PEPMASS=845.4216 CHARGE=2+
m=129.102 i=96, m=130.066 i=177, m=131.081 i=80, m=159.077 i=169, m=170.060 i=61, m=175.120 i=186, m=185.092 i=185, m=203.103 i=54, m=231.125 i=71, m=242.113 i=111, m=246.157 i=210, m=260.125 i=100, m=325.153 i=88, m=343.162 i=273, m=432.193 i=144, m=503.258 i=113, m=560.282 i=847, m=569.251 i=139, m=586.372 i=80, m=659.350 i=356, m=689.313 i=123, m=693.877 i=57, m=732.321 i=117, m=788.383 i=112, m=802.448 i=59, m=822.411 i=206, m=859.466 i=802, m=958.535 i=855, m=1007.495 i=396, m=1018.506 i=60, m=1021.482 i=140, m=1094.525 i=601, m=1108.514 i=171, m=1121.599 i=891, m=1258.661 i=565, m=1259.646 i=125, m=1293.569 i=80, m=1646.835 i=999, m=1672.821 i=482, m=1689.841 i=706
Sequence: (+43.01)-MEKHYVGSEIGQLR (55%); else MEK(+43.01)HYVGSEIGQLR (30%)
The fragments leave the site open.
Precursor neutral mass: 1688.829 Da
Peaks accounted for under the best match:
175.120	y1
432.193	b3
569.251	b4
586.372	y5
693.877	y12^2+
732.321	b5
802.448	y7
859.466	y8
958.535	y9
1121.599	y10
1258.661	y11
1689.841	precursor

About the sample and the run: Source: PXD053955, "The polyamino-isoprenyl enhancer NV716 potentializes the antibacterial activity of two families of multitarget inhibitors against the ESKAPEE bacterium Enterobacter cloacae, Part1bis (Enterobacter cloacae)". The specimen is from Enterobacter cloacae. Sample conditions: strain: ATCC 23355; material: cell lysate; extract: streptavidin enrichment of click-labelled proteins. The protein sample was treated with trypsin for digestion. Run on Q Exactive Plus. Multiply charged fragments may be listed at their singly charged m/z, since the data were charge-deconvoluted.